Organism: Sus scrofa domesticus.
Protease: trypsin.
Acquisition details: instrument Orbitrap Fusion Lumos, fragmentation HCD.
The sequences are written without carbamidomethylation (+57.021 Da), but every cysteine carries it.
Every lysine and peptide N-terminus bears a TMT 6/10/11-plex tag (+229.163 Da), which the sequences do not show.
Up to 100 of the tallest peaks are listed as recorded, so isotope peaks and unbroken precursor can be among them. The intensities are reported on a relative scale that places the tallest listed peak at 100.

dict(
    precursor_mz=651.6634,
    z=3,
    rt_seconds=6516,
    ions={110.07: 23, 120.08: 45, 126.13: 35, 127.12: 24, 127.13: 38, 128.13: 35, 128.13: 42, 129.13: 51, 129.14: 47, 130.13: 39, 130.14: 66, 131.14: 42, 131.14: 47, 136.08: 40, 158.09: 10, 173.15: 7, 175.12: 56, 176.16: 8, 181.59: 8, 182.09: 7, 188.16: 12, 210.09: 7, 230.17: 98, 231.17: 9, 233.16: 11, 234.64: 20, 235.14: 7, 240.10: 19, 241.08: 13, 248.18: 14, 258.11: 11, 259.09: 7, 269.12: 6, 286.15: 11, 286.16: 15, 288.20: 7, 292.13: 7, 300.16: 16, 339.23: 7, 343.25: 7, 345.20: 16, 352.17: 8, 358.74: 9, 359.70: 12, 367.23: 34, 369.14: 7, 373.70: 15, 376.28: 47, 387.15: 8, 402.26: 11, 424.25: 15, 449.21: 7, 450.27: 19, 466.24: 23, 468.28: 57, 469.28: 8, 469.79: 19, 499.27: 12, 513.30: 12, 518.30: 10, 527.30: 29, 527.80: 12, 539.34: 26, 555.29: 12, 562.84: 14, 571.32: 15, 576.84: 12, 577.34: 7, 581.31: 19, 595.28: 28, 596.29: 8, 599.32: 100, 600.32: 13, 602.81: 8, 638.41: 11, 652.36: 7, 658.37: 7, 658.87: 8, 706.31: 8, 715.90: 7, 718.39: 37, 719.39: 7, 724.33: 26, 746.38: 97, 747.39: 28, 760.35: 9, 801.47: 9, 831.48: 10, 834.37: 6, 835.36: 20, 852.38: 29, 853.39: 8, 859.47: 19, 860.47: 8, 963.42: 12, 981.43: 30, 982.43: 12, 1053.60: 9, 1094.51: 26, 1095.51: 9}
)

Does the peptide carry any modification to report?
The answer is no.

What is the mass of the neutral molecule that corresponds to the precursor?
1951.968 Da = 3 × (m/z − 1.00728).

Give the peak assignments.
110.07 = imm(H), 120.08 = imm(F), 126.13 = reporter ion, 127.12 = reporter ion, 127.13 = reporter ion, 128.13 = reporter ion, 128.13 = reporter ion, 129.13 = reporter ion, 129.14 = reporter ion, 130.13 = reporter ion, 130.14 = reporter ion, 131.14 = reporter ion, 131.14 = reporter ion, 136.08 = imm(Y), 158.09 = y(1)-NH3, 175.12 = y(1), 230.17 = cleaved tag, 231.17 = cleaved tag isotope, 234.64 = b(2)++, 235.14 = b(2)++ isotope, 240.10 = EQ-H2O internal, 241.08 = EE-H2O internal, 258.11 = EQ internal, 259.09 = EE internal, 286.15 = y(2)-NH3, 292.13 = YQ internal, 300.16 = b(3)++, 339.23 = a(1), 367.23 = b(1), 369.14 = EQE-H2O internal, 373.70 = b(4)++, 387.15 = EQE internal, 449.21 = y(3)-NH3, 450.27 = b(2)-H2O, 466.24 = y(3), 468.28 = b(2), 469.28 = b(2) isotope, 571.32 = a(3), 581.31 = b(3)-H2O, 595.28 = y(4), 596.29 = y(4) isotope, 599.32 = b(3), 600.32 = b(3) isotope, 706.31 = y(5)-H2O, 718.39 = a(4), 719.39 = a(4) isotope, 724.33 = y(5), 746.38 = b(4), 747.39 = b(4) isotope, 831.48 = a(5), 834.37 = y(6)-H2O, 835.36 = y(6)-NH3, 852.38 = y(6), 853.39 = y(6) isotope, 859.47 = b(5), 860.47 = b(5) isotope, 963.42 = y(7)-H2O, 981.43 = y(7), 982.43 = y(7) isotope, 1094.51 = y(8), 1095.51 = y(8) isotope

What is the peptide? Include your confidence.
HTMFILEQEEYQR
Certainty: confident

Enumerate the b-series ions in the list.
b1, b2, b3, b4 and b5.